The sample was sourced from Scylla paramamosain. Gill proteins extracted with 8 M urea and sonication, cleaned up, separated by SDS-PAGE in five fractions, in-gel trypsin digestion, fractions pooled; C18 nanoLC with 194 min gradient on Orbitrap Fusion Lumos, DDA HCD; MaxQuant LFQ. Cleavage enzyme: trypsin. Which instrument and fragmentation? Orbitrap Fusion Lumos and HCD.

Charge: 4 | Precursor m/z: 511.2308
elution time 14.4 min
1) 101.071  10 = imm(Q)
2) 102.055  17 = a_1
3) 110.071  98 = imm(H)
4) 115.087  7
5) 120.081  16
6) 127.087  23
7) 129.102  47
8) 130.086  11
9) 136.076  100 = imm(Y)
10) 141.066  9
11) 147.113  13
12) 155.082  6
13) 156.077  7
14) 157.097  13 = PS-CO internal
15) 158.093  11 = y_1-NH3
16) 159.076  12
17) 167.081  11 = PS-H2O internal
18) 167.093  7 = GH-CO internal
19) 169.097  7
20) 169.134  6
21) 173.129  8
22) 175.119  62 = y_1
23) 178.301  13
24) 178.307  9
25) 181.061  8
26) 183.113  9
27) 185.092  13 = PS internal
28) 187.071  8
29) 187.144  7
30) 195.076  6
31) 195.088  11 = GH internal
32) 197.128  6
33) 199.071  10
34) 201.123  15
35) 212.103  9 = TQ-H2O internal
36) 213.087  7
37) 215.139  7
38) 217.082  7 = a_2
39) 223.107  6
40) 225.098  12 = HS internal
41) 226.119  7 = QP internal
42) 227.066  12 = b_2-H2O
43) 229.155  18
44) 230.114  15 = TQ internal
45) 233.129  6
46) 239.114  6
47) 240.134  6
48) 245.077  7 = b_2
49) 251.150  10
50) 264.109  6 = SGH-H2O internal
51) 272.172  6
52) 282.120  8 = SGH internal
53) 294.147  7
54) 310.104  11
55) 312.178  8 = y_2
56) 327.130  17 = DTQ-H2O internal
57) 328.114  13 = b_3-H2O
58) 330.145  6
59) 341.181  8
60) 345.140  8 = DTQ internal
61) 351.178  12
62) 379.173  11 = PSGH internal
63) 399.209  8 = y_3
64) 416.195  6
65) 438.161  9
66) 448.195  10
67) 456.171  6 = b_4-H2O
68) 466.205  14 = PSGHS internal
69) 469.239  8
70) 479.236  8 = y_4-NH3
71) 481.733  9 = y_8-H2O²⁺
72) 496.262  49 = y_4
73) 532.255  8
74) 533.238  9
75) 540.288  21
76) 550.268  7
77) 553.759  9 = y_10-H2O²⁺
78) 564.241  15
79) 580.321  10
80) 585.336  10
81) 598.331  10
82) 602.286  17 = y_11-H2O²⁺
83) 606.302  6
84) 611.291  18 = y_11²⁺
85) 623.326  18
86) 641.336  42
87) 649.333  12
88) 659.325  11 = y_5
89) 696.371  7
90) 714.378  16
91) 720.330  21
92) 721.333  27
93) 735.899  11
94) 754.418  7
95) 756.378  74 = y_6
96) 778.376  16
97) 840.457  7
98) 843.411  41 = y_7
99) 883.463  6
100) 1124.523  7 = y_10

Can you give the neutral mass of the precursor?
Result 2040.894 Da; calc: (m/z − 1.00728) × 4.

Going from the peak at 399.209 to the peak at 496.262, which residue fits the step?
The observed gap, 97.053, agrees with the residue mass of proline (P), 97.053.

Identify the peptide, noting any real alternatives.
EDTQPSYPSGHSPYPSHR
Confidence in the match: firm
Other contenders: n/a